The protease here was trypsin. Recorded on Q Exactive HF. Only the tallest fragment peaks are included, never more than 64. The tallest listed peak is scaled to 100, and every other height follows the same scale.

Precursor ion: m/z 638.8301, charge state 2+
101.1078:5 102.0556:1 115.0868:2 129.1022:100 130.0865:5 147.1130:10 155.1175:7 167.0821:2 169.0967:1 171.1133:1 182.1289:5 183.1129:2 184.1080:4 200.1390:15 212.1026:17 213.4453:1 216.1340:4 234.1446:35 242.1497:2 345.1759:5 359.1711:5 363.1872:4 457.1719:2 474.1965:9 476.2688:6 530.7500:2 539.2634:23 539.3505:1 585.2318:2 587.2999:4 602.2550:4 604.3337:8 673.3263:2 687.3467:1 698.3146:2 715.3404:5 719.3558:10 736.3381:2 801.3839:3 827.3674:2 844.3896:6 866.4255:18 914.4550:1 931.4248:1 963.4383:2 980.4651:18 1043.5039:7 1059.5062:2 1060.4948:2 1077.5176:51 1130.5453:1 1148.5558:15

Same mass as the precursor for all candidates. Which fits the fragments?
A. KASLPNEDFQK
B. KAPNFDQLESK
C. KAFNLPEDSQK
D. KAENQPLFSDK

Choose B, KAPNFDQLESK.

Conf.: very high, 99%
Peak labels:
101.1078  a1+
102.0556  imm E
129.1022  y1-H2O+
130.0865  y1-NH3+
147.1130  y1+
169.0967  internal AP
182.1289  b2-H2O+
183.1129  b2-NH3+
184.1080  internal PN-CO
200.1390  b2+
212.1026  internal PN
216.1340  y2-H2O+
234.1446  y2+
242.1497  internal QL
345.1759  y3-H2O+
359.1711  internal PNF
363.1872  y3+
474.1965  internal PNFD
476.2688  y4+
530.7500  y9-NH3++
539.2634  y9++
587.2999  y5-NH3+
602.2550  internal PNFDQ
604.3337  y5+
673.3263  b6+
715.3404  internal PNFDQL
719.3558  y6+
801.3839  b7+
866.4255  y7+
963.4383  y8-NH3+
980.4651  y8+
1043.5039  b9+
1059.5062  y9-H2O+
1060.4948  y9-NH3+
1077.5176  y9+
1130.5453  b10+
1148.5558  y10+